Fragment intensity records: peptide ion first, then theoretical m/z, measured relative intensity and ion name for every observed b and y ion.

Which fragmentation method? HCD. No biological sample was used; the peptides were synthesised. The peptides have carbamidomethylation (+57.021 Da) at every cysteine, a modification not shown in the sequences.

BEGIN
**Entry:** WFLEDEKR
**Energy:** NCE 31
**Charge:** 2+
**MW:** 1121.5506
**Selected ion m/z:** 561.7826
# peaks
175.1190 (120) y1; 303.2139 (150) y2; 334.1550 (210) b2; 395.2087 (60) y6++
432.2565 (110) y3; 447.2391 (30) b3; 468.7429 (80) y7++; 547.2834 (150) y4
676.3260 (340) y5; 789.4101 (999) y6; 936.4785 (380) y7
END

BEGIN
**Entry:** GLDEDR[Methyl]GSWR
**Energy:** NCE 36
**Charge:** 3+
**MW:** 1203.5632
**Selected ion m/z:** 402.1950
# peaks
171.1128 (170) b2; 175.1190 (380) y1; 286.1397 (30) b3; 338.1879 (509) y5++
361.1983 (80) y2; 395.7014 (370) y6++; 415.1823 (20) b4; 448.2303 (90) y3
460.2227 (529) y7++; 505.2518 (579) y4; 517.7361 (999) y8++
END

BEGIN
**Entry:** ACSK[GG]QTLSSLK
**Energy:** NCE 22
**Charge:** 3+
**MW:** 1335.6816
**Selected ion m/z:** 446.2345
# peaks
147.1128 (120) y1; 232.0750 (440) b2; 260.1969 (50) y2; 274.1761 (40) y5++
281.1261 (150) b4++; 319.1071 (40) b3; 324.7000 (100) y6++; 345.1554 (250) b5++
347.2289 (100) y3; 388.7292 (70) y7++; 395.6792 (190) b6++; 434.2609 (949) y4
452.2213 (100) b7++; 509.7982 (70) y8++; 547.3450 (639) y5; 553.3142 (999) y9++
561.2449 (50) b4; 595.7953 (40) b10++; 633.3295 (260) y10++; 648.3926 (769) y6
689.3035 (110) b5; 776.4512 (220) y7; 790.3512 (100) b6
END

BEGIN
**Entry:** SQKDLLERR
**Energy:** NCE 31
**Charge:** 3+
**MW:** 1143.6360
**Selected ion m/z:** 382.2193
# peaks
166.1137 (110) y2++; 175.1190 (220) y1; 216.0979 (100) b2; 287.1770 (40) y4++
331.2201 (70) y2; 343.7190 (609) y5++; 401.2325 (460) y6++; 459.2198 (20) b4
460.2627 (20) y3; 465.2800 (999) y7++; 529.3093 (70) y8++; 573.3467 (10) y4
END

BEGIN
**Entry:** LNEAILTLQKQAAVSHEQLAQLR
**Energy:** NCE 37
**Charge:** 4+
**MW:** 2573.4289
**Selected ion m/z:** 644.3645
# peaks
175.1190 (796) y1; 228.1343 (999) b2; 288.2030 (130) y2; 357.1768 (217) b3
416.2616 (217) y3; 428.2140 (203) b4; 487.2987 (478) y4; 497.7751 (362) y8++
541.2911 (246) y9++; 590.8253 (232) y10++; 600.3828 (521) y5; 626.3439 (159) y11++
641.0253 (116) y17+++; 661.8624 (319) y12++; 678.7200 (159) y18+++; 725.8917 (376) y13++
728.4413 (825) y6; 755.4298 (130) b7; 783.1079 (116) y21+++; 789.9391 (622) y14++
853.9684 (232) y15++; 857.4839 (927) y7; 859.4834 (174) b16++; 910.5105 (217) y16++
961.0343 (275) y17++; 994.5428 (449) y8; 1017.5764 (376) y18++; 1081.5748 (854) y9
1180.6433 (304) y10; 1251.6804 (159) y11; 1322.7175 (376) y12
END

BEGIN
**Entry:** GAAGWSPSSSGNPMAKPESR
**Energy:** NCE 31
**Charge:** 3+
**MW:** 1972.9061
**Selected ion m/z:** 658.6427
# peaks
129.0659 (90) b2; 175.1190 (30) y1; 200.1030 (50) b3; 257.1244 (80) b4
262.1510 (120) y2; 443.2037 (80) b5; 458.2395 (80) y8++; 488.2463 (360) y4
515.2609 (10) y9++; 530.2358 (140) b6; 543.7717 (30) y10++; 587.2877 (50) y11++
616.3413 (110) y5; 627.2885 (20) b7; 630.8037 (110) y12++; 674.3197 (150) y13++
687.3784 (110) y6; 714.3206 (80) b8; 722.8461 (999) y14++; 766.3621 (619) y15++
818.4189 (30) y7; 859.4017 (50) y16++; 887.9125 (80) y17++; 915.4717 (310) y8
923.4310 (30) y18++; 1029.5146 (40) y9; 1086.5360 (60) y10; 1173.5681 (40) y11
1260.6001 (40) y12; 1347.6321 (40) y13; 1444.6849 (20) y14
END

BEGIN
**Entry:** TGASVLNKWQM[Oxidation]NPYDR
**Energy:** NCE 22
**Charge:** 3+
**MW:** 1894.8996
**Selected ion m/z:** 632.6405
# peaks
159.0764 (340) b2; 175.1190 (90) y1; 230.1135 (280) b3; 275.6346 (40) y4++
290.1459 (40) y2; 317.1456 (130) b4; 416.2140 (140) b5; 529.2980 (90) b6
550.2620 (649) y4; 627.2902 (759) y9++; 643.3409 (60) b7; 673.8297 (170) b12++
684.3117 (569) y10++; 740.8537 (999) y11++; 790.3879 (420) y12++; 833.9039 (799) y13++
869.4225 (490) y14++; 897.9332 (290) y15++
END

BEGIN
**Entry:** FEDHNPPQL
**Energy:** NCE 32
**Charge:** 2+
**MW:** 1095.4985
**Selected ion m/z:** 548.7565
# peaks
132.1019 (250) y1; 260.1605 (70) y2; 277.1183 (100) b2; 322.1272 (180) b5++
357.2133 (240) y3; 370.6536 (260) b6++; 392.1452 (10) b3; 419.1799 (150) b7++
454.2660 (460) y4; 529.2042 (140) b4; 568.3090 (20) y5; 643.2471 (999) b5
740.2998 (639) b6; 837.3526 (100) b7; 949.4374 (30) y8; 965.4112 (150) b8
END

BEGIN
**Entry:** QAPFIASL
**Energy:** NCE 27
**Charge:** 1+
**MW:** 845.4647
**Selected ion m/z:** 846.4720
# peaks
200.1030 (70) b2; 219.1339 (50) y2; 290.1711 (20) y3; 297.1557 (80) b3
403.2551 (80) y4; 444.2242 (160) b4; 550.3235 (10) y5; 557.3082 (350) b5
628.3453 (270) b6; 647.3763 (999) y6; 715.3774 (110) b7; 718.4134 (40) y7
END

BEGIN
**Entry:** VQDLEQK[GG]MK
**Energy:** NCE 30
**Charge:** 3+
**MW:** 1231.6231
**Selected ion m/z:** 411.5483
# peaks
147.1128 (529) y1; 228.1343 (539) b2; 278.1533 (669) y2; 343.1612 (999) b3
456.2453 (190) b4; 520.2912 (669) y3; 585.2878 (90) b5; 648.3497 (330) y4
777.3923 (280) y5; 890.4764 (70) y6
END

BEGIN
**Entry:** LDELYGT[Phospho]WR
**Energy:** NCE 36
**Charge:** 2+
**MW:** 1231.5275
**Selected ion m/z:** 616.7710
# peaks
175.1190 (549) y1; 229.1183 (999) b2; 358.1609 (619) b3; 361.1983 (539) y2
762.2971 (230) y5
END